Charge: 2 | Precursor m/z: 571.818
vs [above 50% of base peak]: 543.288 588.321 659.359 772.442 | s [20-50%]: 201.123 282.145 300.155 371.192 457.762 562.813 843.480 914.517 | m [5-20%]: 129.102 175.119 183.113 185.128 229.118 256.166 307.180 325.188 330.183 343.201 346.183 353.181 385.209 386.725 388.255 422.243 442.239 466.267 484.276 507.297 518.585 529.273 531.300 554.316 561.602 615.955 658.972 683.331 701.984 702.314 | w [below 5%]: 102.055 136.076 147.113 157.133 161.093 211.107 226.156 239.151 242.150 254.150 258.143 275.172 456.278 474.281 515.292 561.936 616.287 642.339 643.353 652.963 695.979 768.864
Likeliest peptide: EVAALAGGKGGGR (confidence 99%)
Molecular formula: C47H83N17O16
Calculated monoisotopic mass: 1141.6204 Da
Explained intensity: 71%
Bond coverage: 10 of 12
From protein: Alanine--tRNA ligase (alaS, B2UKT4)
Protein positions: 903-915
Measured neutral mass: 1141.621 Da
Order not fixed by the main ion series: none
Interpreted peaks: 659.359 is y8; 588.321 is y7; 772.442 is y9; 914.517 is y11; 457.762 is y11²⁺; 201.123 is a2; 843.480 is y10; 562.813 is precursor-H2O²⁺; 371.192 is b4; 300.155 is b3; 282.145 is b3-H2O; 229.118 is b2; 422.243 is y10²⁺; 353.181 is b4-H2O; 386.725 is y9²⁺; 531.300 is y6; 346.183 is y4; 330.183 is y8²⁺; 484.276 is b5; 507.297 is y12²⁺; 256.166 is internal AAL; 175.119 is y1; 466.267 is b5-H2O; 185.128 is internal AL; 242.150 is internal VAA; 211.107 is b2-H2O; 474.281 is y5; 102.055 is a1; 157.133 is internal AL-CO

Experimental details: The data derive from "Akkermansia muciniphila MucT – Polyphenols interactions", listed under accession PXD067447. Source organism: Akkermansia muciniphila ATCC BAA-835. Sample conditions: strain: MucT (ATCC BAA-835); material: cells; medium: basal medium; treatment: vehicle control; time: 12 h. The peptides come from proteins digested with trypsin. For these measurements the instrument was Orbitrap Exploris 480 and fragmentation was done by HCD.